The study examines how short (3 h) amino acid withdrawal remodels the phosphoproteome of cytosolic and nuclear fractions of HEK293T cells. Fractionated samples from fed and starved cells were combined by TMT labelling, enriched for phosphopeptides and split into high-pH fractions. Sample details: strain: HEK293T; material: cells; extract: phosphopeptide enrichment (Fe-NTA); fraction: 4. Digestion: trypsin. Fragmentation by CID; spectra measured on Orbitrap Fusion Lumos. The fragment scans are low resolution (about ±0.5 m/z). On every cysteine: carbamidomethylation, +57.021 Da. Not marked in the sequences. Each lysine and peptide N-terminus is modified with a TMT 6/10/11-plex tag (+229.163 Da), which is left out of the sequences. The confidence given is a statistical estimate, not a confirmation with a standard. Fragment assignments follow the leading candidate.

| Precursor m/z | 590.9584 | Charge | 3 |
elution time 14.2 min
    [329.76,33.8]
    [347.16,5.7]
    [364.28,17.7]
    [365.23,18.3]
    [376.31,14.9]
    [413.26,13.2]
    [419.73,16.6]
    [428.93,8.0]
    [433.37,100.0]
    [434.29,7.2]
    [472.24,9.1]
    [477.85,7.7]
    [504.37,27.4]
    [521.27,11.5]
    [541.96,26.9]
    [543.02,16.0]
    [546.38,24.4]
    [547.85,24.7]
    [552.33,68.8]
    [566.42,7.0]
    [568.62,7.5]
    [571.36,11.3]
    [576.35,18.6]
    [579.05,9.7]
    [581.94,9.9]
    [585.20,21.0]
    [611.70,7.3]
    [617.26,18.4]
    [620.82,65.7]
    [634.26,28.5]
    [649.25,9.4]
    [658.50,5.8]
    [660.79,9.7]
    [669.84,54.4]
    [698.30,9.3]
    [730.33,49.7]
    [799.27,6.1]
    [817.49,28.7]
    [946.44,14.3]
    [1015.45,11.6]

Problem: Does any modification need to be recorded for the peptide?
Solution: Yes. To be listed: phosphorylation on S8.

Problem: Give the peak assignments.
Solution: 329.76 (y5(2+)), 364.28 (y6-98(2+)), 376.31 (y1), 413.26 (y6(2+) or b2-18), 428.93 (y7-98(2+)), 433.37 (y2), 434.29 (y2+i), 472.24 (y8-98(2+)), 477.85 (y7(2+)), 504.37 (y3), 521.27 (y8(2+)), 617.26 (b4), 620.82 (b11-98(2+)), 634.26 (b10(2+)), 649.25 (b12-98(2+)), 658.50 (y5), 660.79 (b11-18(2+)), 669.84 (b11(2+)), 698.30 (b12(2+)), 730.33 (b5), 817.49 (b6), 946.44 (b7), 1015.45 (b8-98)

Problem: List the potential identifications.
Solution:
1) SNGELSES(+79.97)PGAGK: 99%

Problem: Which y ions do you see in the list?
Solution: y1, y2, y3, y5, y7 and y8.

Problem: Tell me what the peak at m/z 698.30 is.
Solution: m/z 698.30, ion b12(2+), the first 12 residues (SNGELSESPGAG), charge 2+.